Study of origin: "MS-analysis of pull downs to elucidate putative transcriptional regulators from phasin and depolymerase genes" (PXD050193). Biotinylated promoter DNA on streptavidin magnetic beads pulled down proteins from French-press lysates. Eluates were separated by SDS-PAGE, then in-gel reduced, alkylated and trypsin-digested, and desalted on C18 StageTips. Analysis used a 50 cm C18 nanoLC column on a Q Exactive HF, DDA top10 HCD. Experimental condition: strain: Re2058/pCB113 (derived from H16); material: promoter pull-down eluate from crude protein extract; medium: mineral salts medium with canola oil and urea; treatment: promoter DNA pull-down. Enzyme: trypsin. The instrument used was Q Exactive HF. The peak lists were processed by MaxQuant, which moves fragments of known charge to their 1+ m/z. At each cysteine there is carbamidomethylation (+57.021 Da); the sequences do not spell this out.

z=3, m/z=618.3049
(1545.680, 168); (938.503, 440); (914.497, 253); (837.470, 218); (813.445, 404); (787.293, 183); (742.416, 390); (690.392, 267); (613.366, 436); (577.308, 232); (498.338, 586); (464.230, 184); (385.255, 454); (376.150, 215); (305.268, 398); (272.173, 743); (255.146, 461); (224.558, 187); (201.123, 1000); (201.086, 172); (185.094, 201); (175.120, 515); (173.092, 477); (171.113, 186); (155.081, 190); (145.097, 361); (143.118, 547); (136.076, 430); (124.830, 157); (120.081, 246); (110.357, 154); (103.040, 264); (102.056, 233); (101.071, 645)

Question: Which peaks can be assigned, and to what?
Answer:
| m/z | ion |
|---|---|
| 175.120 | y1+ |
| 272.173 | y2+ |
| 385.255 | y3+ |
| 498.338 | y4+ |
| 613.366 | y5+ |
| 742.416 | y6+ |
| 813.445 | y7+ |
| 914.497 | y8+ |
| 376.150 | b3+ |
| 255.146 | y2-NH3+ |
| 201.123 | a2+ |
| 143.118 | internal GL-CO |
| 145.097 | internal TA-CO |
| 155.081 | internal TA-H2O |
| 171.113 | internal GL |
| 173.092 | internal TA |
| 201.086 | internal AE |
| 102.056 | immonium E |
| 136.076 | immonium Y |

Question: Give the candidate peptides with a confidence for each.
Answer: DLM[Oxidation]TEYGLTAEDILPR - 0.99

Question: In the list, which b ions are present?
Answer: b3.

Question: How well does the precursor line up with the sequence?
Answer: That is an error of +0.2 ppm, since the calculated m/z is 618.3048.